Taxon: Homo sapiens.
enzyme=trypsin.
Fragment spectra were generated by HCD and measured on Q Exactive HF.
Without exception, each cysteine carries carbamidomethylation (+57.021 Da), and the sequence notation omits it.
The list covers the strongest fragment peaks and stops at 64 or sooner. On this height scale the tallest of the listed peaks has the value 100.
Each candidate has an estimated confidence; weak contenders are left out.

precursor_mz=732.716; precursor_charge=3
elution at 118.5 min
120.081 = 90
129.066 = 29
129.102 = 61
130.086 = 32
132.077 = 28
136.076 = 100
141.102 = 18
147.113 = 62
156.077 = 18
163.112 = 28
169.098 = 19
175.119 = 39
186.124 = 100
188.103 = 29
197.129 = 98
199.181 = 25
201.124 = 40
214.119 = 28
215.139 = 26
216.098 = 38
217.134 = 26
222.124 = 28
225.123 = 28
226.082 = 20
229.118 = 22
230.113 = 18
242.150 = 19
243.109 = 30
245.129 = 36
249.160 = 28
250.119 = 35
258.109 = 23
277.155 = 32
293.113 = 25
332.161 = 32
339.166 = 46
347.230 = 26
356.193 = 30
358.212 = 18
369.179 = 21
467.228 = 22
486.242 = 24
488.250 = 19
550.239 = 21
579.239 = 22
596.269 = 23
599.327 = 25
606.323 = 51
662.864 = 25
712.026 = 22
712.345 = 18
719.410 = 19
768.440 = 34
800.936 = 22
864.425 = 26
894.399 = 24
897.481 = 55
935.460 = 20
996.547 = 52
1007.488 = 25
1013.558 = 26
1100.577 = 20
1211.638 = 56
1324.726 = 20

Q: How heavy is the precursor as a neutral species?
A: Take the m/z, subtract 1.00728, multiply what remains by 3, and you get 2195.126 Da.

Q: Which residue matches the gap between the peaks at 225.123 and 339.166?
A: The two peaks differ by 114.043; this matches asparagine (N), residue mass 114.043.

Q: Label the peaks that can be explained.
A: 147.113 is y1 +K | 347.230 is y3 +SL | 768.440 is y7 | 897.481 is y8 +E | 996.547 is y9 +V | 1211.638 is y11 +SQ | 606.323 is y11(2+) | 1324.726 is y12 +I | 662.864 is y12(2+) | 719.410 is y13(2+) +L | 800.936 is y14(2+) +Y | 225.123 is b2 +[Gln->pyro-Glu]-QI | 339.166 is b3 +N | 467.228 is b4 +Q | 596.269 is b5 +E | 129.102 is y1-H2O | 130.086 is y1-NH3 | 215.139 is y4-NH3(2+) | 579.239 is b5-NH3 | 197.129 is a2 | 356.193 is internal INQ | 136.076 is Imm-Y

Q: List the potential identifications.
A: [Gln->pyro-Glu]-QINQEYLISQVEGHQVSLK (almost certain)